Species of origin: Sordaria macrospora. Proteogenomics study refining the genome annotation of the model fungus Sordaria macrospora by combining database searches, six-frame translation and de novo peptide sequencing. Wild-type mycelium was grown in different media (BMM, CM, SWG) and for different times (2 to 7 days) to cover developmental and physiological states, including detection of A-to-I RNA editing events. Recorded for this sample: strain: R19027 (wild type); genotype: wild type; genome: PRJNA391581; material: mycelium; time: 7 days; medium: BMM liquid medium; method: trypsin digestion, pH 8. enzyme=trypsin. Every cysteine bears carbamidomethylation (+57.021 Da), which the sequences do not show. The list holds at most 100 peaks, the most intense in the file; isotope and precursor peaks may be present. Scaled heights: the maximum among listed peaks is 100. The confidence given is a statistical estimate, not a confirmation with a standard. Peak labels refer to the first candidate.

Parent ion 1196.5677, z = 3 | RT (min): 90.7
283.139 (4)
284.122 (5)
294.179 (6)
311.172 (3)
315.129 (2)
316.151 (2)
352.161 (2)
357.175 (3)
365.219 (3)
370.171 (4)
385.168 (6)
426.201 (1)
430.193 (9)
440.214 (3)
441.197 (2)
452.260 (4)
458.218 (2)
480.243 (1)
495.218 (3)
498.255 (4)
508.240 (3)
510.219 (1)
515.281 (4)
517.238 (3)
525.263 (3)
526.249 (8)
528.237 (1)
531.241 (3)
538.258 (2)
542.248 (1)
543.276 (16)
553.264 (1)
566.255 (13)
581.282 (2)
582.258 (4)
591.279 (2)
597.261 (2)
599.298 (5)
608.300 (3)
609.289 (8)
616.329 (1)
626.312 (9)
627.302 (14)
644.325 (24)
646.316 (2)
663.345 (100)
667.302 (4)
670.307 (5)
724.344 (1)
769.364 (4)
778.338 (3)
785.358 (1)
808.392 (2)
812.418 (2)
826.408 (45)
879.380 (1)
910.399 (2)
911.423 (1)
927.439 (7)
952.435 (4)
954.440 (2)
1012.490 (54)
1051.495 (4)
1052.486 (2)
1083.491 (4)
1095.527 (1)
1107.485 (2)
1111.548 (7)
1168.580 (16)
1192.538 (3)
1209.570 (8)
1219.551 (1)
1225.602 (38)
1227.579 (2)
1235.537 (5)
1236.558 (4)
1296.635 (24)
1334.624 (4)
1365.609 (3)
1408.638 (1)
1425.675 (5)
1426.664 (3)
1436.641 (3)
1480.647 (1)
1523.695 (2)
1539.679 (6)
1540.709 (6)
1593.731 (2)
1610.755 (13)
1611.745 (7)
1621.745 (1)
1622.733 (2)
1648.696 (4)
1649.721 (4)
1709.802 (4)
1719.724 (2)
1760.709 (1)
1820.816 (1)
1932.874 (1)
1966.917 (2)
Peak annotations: 294.18 [y2]; 365.22 [y3]; 663.35 [y6]; 826.41 [y7]; 1012.49 [y8]; 1111.55 [y9]; 1168.58 [y10]; 1225.60 [y11]; 1296.64 [y12]; 1425.68 [y13]; 1610.76 [y15]; 1709.80 [y16]; 1966.92 [y18]; 316.15 [b3]; 430.19 [b4]; 543.28 [b5]; 644.33 [b6]; 812.42 [b8]; 927.44 [b9]; 1095.53 [b11]; 1209.57 [b12]; 1621.75 [b16]; 646.32 [y6-NH3]; 808.39 [y7-H2O]; 1408.64 [y13-NH3]; 1593.73 [y15-NH3]; 525.26 [b5-H2O]; 526.25 [b5-NH3]; 626.31 [b6-H2O]; 627.30 [b6-NH3]; 724.34 [b7-NH3]; 1192.54 [b12-NH3]; 515.28 [a5]; 616.33 [a6]; 283.14 [int PAN]; 284.12 [int PAD]; 315.13 [int ANE]; 357.18 [int ENI]; 370.17 [int PNSA]; 385.17 [int TPAD]; 495.22 [int PANPD]; 517.24 [int PNSAF]; 542.25 [int PDSIE]; 566.26 [int PADPAN]; 670.31 [int PDSIEQ]; 1611.75 [y15 iso1]
Candidate peptides:
* SVENITPADPANPDSIEQVANEAGGVWYPNSAFK, 99%
Theoretical neutral mass: 3586.6852 Da
Mass error: -1.1 ppm
Bonds covered: 21 of 33
From protein: Biotin carboxylase (SMACR_09567, A0A8S8ZG96)
Organism: Sordaria macrospora
Precursor neutral mass: 3586.681 Da
Order not shown by the fragments: S1-E3, P7-A8, P10-A11, P13-I16, E17-Q18, A20-N21, P29-S31, F33-K34